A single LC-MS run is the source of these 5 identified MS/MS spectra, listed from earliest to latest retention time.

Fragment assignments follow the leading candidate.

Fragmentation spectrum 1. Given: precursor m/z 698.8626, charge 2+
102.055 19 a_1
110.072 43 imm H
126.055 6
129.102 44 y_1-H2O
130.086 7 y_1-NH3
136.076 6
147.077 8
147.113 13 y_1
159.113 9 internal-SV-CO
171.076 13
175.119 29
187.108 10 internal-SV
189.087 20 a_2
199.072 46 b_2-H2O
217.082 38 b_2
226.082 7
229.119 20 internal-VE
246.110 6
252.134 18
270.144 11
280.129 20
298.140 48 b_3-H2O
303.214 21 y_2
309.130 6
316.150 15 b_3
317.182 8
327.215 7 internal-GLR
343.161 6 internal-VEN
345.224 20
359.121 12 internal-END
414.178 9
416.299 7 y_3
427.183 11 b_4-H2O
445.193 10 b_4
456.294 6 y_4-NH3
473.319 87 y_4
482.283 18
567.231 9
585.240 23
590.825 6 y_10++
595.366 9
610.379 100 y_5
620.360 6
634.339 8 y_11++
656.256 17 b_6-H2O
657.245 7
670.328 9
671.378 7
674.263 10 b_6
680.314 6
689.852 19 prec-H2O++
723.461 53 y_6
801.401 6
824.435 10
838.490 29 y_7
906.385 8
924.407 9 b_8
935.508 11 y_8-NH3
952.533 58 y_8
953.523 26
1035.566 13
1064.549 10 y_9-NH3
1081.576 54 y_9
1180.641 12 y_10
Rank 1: Q(deam)SVENDIHGLRK - very strong, 99%
Molecular formula: C58H97N19O21 | Bonds covered: 11 of 11 | Protein: Keratin, type I cytoskeletal 18 (KRT18, P05783) | Residues: 176-187 | Organism: Homo sapiens

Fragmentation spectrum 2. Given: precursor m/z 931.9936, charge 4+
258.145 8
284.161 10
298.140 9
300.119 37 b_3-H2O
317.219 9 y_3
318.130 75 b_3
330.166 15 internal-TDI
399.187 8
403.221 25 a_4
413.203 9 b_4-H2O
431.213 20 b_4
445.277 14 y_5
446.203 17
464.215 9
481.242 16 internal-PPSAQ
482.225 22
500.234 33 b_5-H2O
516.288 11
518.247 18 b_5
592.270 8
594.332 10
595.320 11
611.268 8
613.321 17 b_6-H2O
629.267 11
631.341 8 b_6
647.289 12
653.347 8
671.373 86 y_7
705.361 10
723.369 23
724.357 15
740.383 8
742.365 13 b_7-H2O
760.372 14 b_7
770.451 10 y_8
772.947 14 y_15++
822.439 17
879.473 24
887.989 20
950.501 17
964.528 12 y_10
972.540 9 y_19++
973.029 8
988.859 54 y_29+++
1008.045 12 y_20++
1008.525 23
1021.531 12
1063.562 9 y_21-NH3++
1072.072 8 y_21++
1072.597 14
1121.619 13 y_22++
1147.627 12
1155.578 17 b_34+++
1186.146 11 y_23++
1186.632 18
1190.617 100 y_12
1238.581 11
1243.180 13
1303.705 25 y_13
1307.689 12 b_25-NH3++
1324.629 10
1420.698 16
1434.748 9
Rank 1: TTDISIEPPSAQLEVQAGQVDLKLPEGHVPEGAGLK at M+1 - strong, 90%
Molecular formula: C163H267N43O56 | Bonds covered: 19 of 35 | Protein: Protein AHNAK2 (AHNAK2, Q8IVF2) | Residues: 3023-3058 | Organism: Homo sapiens

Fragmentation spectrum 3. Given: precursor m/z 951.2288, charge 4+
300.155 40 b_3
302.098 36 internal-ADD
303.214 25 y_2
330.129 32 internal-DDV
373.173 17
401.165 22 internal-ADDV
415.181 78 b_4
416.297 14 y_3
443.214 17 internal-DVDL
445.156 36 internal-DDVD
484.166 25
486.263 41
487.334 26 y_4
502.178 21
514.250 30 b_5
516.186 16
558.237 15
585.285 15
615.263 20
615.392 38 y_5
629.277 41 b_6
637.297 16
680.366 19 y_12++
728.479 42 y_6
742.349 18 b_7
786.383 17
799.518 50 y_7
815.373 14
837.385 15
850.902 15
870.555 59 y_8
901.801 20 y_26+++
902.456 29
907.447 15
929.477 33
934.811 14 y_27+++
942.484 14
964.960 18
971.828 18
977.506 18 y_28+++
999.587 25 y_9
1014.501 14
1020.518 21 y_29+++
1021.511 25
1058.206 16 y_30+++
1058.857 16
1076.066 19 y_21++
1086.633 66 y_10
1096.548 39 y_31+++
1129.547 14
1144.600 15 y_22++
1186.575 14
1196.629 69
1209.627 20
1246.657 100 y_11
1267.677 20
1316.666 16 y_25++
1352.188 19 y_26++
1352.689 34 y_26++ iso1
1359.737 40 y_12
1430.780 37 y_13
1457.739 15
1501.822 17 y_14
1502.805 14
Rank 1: LADDVDLEQVANETHGHVGADLAALC(cam)SEAALQAIRK at M+1 - strong, 90%
Molecular formula: C160H262N48O57S | Bonds covered: 24 of 35 | Protein: Transitional endoplasmic reticulum ATPase (VCP, P55072) | Residues: 390-425 | Organism: Homo sapiens

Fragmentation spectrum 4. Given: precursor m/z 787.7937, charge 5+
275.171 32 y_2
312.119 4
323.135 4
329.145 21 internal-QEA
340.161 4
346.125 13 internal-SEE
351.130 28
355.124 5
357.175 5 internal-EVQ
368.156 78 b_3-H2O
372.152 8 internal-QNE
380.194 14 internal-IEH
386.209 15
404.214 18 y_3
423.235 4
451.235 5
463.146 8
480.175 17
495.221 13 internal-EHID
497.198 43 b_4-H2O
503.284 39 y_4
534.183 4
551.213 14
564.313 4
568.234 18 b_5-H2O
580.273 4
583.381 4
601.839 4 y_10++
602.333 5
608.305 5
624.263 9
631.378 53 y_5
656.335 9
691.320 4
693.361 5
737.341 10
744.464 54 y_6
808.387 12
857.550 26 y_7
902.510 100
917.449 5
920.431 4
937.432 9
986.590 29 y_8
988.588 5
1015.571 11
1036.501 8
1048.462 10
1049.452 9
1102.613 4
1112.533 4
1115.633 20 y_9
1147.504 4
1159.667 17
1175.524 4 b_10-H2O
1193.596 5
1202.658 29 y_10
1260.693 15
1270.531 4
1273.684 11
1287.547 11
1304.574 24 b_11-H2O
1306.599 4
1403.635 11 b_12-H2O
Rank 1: EQQEAIEHIDEVQNEIDRLNEQASEEILKVEQK at M+1 - strong, 85%; another sequence or form - very weak, 15%
Molecular formula: C165H269N47O64 | Bonds covered: 9 of 32 | Protein: Protein SET (SET, Q01105) | Residues: 40-72 | Organism: Homo sapiens

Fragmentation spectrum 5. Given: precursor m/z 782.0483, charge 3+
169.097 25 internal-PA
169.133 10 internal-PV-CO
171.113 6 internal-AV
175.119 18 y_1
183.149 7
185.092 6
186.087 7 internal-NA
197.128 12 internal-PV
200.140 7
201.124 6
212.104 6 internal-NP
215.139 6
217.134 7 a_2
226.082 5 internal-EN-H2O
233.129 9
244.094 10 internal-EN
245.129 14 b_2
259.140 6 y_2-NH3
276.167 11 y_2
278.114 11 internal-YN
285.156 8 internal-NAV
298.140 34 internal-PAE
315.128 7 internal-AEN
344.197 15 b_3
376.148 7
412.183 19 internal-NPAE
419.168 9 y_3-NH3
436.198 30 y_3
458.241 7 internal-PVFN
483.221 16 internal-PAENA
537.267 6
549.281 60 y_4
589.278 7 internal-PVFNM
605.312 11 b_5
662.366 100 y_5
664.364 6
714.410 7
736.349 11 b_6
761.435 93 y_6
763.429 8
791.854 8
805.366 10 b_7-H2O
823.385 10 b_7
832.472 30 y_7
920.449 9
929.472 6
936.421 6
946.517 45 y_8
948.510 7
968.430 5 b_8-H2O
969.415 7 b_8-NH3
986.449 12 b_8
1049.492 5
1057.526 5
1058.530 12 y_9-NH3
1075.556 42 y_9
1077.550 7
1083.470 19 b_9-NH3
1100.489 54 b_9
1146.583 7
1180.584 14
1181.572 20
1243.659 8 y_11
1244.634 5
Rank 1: FPVFNMSYNPAENAVLLC(cam)TR at M+1 - strong, 90%
Molecular formula: C105H159N27O30S2 | Bonds covered: 16 of 19 | Protein: Coatomer subunit alpha (COPA, P53621) | Residues: 363-382 | Organism: Homo sapiens

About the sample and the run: The sample was sourced from Homo sapiens. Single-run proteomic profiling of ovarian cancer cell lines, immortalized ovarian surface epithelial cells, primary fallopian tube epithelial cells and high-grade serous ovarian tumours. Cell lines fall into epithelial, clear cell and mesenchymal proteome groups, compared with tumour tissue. The sample: material: cell line; strain: OVCAR5. Peptides were generated by digestion with trypsin. Note that fragmentation was by HCD.